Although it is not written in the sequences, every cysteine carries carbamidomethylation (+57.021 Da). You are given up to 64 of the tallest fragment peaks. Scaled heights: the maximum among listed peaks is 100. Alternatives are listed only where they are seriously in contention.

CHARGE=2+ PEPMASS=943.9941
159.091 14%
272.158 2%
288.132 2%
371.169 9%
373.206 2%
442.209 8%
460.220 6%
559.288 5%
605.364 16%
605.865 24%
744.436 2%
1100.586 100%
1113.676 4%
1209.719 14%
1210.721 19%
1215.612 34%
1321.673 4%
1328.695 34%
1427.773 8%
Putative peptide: WTTAVLDPQMTGGLAVAR
Probability correct: 90%
Modified residues: none | Molecular formula: C83H135N23O25S | Calculated mass: 1885.9720 Da | Precursor error: +0.9 ppm | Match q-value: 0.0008 | Protein's organism: Pseudomonas putida | Precursor neutral mass: 1885.974 Da | Stretches of unproven order: W1-T2, T3-A4, P8-M10, T11-R18
Peak labels:
immonium W	159.091
int. TAV	272.158
b2	288.132
b3-H2O	371.169
int. TTAV	373.206
b4-H2O	442.209
b4	460.220
b5	559.288
y8	744.436
y11	1100.586
y12	1215.612
y13	1328.695
y14	1427.773

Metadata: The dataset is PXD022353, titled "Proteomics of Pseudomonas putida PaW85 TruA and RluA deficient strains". Sample: Pseudomonas putida KT2440. Experimental condition: strain: PaW85 (KT2440 isogenic); material: whole cells; genotype: truA deletion; medium: M9 glucose + casamino acids; time: mid-log phase. Protein digestion was performed with trypsin. The mass spectrometer was LTQ Orbitrap XL.